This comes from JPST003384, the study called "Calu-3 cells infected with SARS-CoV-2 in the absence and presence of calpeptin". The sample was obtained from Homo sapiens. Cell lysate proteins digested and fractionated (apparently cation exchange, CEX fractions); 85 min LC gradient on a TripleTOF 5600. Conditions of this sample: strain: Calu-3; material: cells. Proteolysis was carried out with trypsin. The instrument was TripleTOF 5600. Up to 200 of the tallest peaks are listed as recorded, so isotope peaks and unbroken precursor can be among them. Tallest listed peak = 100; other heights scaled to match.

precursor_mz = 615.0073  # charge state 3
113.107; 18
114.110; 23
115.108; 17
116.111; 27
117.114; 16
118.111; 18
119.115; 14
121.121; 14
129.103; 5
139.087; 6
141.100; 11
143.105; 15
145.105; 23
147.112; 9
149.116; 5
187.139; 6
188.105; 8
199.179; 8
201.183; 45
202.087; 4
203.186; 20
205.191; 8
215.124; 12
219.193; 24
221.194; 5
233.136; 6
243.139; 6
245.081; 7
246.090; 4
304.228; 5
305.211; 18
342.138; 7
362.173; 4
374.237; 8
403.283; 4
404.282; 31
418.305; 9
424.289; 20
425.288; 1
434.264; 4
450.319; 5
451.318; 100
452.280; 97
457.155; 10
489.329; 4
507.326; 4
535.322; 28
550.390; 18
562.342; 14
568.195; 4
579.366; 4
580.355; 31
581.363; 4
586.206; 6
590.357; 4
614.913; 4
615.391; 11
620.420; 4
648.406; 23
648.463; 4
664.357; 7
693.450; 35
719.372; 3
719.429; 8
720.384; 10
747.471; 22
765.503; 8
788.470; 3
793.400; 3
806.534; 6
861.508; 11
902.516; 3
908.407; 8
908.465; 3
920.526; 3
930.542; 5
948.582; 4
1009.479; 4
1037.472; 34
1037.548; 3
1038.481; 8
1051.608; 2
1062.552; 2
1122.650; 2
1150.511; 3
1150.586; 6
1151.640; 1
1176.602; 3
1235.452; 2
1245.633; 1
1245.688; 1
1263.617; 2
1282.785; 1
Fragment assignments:
- 451.318: y1 +K[+304.2054]
- 580.355: y2 +E
- 693.450: y3 +L
- 806.534: y4 +I
- 452.280: b1 +[+304.2054]-F
- 664.357: b3 +PD
- 793.400: b4 +E
- 1037.472: b6 +DE
- 1263.617: b8 +IL
- 562.342: y2-H2O
- 1245.633: b8-H2O
- 424.289: a1
- 1009.479: a6
- 457.155: int(PDED)
- 305.211: intact tag
- 113.107: tag reporter
- 114.110: tag reporter
- 115.108: tag reporter
- 116.111: tag reporter
- 117.114: tag reporter
- 118.111: tag reporter
- 119.115: tag reporter
- 121.121: tag reporter
- 425.288: a1 iso1
- 581.363: y2 iso1
- 1038.481: b6 iso1
Interpretation: [+304.2054]-FPDEDEILEK[+304.2054]
Reliability: 90%
Next best: none close
Modifications: an iTRAQ 8-plex tag on the N-terminus and an iTRAQ 8-plex tag on K10
Chemical formula: C69[13C]14H131N17[15N]2O27
Explained intensity: 50%
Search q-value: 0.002
Source protein: Eukaryotic translation initiation factor 2 subunit 2 (EIF2S2, P20042)
Precursor neutral mass: 1842.000 Da
Order taken from the database: P2-D3, D5-E6